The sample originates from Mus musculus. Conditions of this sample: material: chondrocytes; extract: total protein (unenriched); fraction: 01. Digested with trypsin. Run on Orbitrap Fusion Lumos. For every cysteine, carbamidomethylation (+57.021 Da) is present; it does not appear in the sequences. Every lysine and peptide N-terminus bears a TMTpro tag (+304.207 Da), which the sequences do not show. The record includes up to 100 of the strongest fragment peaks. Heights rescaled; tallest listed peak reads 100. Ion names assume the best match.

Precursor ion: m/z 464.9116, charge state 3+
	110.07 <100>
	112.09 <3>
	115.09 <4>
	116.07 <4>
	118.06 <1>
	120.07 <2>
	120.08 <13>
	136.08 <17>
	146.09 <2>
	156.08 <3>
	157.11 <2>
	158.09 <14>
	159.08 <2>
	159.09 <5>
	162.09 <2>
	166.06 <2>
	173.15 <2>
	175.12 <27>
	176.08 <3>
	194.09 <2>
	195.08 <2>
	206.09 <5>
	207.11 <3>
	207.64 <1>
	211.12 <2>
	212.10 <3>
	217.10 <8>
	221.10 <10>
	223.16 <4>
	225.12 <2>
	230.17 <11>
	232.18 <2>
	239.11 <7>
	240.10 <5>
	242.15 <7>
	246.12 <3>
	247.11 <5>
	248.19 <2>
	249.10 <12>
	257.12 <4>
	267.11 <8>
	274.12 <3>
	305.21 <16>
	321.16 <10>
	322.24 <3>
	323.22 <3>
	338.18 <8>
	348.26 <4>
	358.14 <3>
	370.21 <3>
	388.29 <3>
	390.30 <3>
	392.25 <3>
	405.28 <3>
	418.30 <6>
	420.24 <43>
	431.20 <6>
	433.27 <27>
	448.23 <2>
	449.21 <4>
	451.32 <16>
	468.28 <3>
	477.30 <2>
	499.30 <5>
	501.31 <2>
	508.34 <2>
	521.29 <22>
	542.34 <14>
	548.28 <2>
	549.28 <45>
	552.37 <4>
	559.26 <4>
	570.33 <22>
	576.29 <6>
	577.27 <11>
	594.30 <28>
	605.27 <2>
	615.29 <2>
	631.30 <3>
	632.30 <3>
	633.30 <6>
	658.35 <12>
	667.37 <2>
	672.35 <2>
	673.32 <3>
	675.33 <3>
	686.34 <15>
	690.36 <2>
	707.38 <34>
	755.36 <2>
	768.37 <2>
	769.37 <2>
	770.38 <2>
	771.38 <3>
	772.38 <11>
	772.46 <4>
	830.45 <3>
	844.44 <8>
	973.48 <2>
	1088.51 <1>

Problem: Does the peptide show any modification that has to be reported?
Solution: No reportable modification.

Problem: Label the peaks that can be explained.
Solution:
175.12 y1
338.18 y2
594.30 y4
707.38 y5
844.44 y6
973.48 y7
420.24 b1
549.28 b2
686.34 b3
157.11 y1-H2O
158.09 y1-NH3
321.16 y2-NH3
448.23 y3-H2O
449.21 y3-NH3
576.29 y4-H2O
577.27 y4-NH3
690.36 y5-NH3
392.25 a1
521.29 a2
658.35 a3
239.11 int(EH-CO)
242.15 int(LQ)
249.10 int(EH-H2O)
257.12 int(QQ)
267.11 int(EH)
370.21 int(LQQ)
110.07 immonium H
112.09 immonium R-NH3
136.08 immonium Y
305.21 intact tag

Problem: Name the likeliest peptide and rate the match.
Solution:
#1 DEHLQQYR	99%

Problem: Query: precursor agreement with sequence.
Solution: Theoretical m/z 464.9112; mass error +0.8 ppm.